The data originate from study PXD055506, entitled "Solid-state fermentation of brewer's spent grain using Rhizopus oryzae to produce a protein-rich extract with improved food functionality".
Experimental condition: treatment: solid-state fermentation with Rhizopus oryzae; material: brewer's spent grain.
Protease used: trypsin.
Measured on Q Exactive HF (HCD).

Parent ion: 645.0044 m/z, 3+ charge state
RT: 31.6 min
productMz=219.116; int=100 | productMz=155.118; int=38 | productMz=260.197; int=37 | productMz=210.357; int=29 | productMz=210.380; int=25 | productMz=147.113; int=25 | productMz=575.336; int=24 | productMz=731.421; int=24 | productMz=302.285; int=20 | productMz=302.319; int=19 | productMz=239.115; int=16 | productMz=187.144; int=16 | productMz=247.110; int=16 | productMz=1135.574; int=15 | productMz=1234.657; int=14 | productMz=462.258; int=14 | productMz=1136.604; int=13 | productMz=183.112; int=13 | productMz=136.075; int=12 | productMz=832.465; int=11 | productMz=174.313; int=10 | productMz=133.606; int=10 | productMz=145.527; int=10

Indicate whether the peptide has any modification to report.
Yes (oxidation on M1).

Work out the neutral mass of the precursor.
Subtract 1.00728 from the m/z and multiply the result by 3: 1931.991 Da.

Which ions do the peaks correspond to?
147.113 [y1 +K], 260.197 [y2 +I], 462.258 [y4 +SD], 575.336 [y5 +L], 731.421 [y7 +GV], 832.465 [y8 +T], 1135.574 [y11 +DTS], 1234.657 [y12 +V], 247.110 [b2 +M(ox)V], 183.112 [b2-CH4SO], 219.116 [a2], 239.115 [internal TH]

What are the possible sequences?
M(ox)VTITHVDTSTGVLSDIK
Estimated probability: 99%
Runners-up: none close

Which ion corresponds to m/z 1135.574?
It is y11 at m/z 1135.574: the last 11 residues (DTSTGVLSDIK), charge 1+.

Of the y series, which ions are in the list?
y1, y2, y4, y5, y7, y8, y11 and y12.

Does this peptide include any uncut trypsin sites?
None were missed.